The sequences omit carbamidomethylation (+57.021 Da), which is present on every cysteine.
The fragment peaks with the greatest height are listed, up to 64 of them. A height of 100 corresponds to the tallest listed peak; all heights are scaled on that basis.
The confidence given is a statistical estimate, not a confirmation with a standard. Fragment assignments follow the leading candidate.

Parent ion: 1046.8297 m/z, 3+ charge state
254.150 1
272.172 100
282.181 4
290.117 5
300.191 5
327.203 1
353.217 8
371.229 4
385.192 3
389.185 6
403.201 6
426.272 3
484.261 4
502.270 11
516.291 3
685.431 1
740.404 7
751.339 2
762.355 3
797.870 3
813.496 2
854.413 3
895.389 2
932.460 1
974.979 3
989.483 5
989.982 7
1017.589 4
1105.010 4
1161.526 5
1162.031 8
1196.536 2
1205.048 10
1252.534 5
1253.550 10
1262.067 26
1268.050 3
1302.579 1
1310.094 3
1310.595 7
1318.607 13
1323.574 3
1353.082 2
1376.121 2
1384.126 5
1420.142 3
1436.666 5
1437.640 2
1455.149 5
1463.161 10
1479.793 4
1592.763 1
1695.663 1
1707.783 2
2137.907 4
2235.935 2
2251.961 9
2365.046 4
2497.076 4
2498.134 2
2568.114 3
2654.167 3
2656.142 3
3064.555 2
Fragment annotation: y2 (272.172) | b3-H2O (282.181) | int(SAM) (290.117) | b3 (300.191) | b4-H2O (353.217) | b4 (371.229) | int(LSAM) (403.201) | b5-H2O (484.261) | b5 (502.270) | y14 2+ (762.355) | y15 2+ (797.870) | y16 2+ (854.413) | y18 2+ (932.460) | y19 2+ (989.483) | y19 2+ isotope (989.982) | y22 2+ (1161.526) | y22 2+ isotope (1162.031) | y23-NH3 2+ (1196.536) | y23 2+ (1205.048) | y24-NH3 2+ (1253.550) | y24 2+ (1262.067) | y25-NH3 2+ (1310.094) | y25-NH3 2+ isotope (1310.595) | y25 2+ (1318.607) | y26 2+ (1384.126) | y28 2+ (1463.161)
Match: VLSAMINSNDDNGVLAGNWSGTYTGGRDPR selected as M+1, 90%
Formula: C131H205N41O47S; Calculated mass: 3136.4632 Da; Share of listed intensity explained: 70%; Backbone bonds with an ion: 13 of 29; From protein: Protein-glutamine gamma-glutamyltransferase E (TGM3, Q08188); Organism: Homo sapiens; Order not fixed by the main ion series: V1-L2, N9-D11, G13-V14, G17-D28, P29-R30

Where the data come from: Species sampled: Homo sapiens. Proteins were digested with trypsin. Dissociation method: HCD.